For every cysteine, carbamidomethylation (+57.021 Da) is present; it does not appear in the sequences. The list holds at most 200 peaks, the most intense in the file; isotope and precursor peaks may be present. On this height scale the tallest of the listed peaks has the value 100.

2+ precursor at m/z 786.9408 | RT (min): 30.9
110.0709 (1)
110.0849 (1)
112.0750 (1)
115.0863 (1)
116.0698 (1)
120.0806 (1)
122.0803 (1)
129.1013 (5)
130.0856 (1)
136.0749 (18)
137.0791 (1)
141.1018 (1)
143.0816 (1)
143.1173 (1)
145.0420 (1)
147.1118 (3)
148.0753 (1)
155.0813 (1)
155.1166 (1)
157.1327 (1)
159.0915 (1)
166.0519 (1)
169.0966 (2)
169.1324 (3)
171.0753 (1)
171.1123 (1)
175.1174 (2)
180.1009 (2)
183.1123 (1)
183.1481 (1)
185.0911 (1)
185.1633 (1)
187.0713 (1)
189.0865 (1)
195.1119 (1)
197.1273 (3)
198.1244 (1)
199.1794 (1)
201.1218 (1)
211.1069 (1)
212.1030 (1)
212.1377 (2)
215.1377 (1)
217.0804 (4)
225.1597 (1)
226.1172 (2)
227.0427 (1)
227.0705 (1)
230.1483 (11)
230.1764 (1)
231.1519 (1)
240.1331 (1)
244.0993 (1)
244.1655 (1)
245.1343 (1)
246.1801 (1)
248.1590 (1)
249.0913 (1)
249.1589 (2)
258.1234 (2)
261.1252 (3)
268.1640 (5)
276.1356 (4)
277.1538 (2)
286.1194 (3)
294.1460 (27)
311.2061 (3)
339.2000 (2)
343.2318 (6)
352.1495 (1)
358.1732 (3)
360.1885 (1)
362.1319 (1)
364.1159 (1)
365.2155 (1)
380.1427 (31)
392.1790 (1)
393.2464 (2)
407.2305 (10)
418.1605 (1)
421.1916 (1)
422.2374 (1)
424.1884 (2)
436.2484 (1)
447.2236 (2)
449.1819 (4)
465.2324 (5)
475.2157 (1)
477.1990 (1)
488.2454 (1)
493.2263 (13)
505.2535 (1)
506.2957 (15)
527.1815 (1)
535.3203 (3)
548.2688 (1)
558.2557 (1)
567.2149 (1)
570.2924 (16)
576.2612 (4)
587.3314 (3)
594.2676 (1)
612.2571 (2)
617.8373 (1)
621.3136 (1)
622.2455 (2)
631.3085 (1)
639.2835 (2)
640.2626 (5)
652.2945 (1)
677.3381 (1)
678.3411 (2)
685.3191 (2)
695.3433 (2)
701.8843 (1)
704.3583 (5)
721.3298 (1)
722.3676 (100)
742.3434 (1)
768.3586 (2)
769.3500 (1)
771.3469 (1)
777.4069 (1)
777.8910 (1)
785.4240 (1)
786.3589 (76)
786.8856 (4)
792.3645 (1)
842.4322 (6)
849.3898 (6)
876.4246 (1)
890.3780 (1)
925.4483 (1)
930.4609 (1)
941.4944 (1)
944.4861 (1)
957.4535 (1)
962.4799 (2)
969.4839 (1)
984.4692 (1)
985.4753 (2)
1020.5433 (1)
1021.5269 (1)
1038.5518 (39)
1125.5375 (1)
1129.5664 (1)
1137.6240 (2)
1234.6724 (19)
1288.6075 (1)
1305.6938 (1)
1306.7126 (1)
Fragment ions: [(175.1174, "y1 +R"), (488.2454, "y4 +PES"), (842.4322, "y8"), (941.4944, "y9 +V"), (1038.5518, "y10 +P"), (1137.6240, "y11 +V"), (1234.6724, "y12 +P"), (617.8373, "y12++"), (701.8843, "y14++ +PA"), (171.1123, "b2 +LG"), (268.1640, "b3 +P"), (339.2000, "b4 +A"), (436.2484, "b5 +P"), (535.3203, "b6 +V"), (1020.5433, "y10-H2O"), (1021.5269, "y10-NH3"), (143.1173, "a2"), (311.2061, "a4")]
Proposed peptide: LGPAPVPVGPLSPESR, 0.90
Chemical formula: C71H117N19O21 | Mass error: -0.1 ppm | Explained intensity: 15% | Backbone bonds with an ion: 9 of 15 | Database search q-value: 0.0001 | Measured neutral mass: 1571.867 Da | Stretches of unproven order: L1-G2, G9-S12, P13-S15

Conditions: Organism of origin: Mus musculus. FFPE tissue deparaffinized with xylene, lysed in SDS, FASP digestion with trypsin; C18 nanoLC 60 min gradient; Orbitrap Exploris 480, DDA, HCD. The sample: extract: FFPE tissue, SDS lysis, FASP trypsin digestion. The peptides result from digestion with trypsin. What were the spectra measured on? Orbitrap Exploris 480.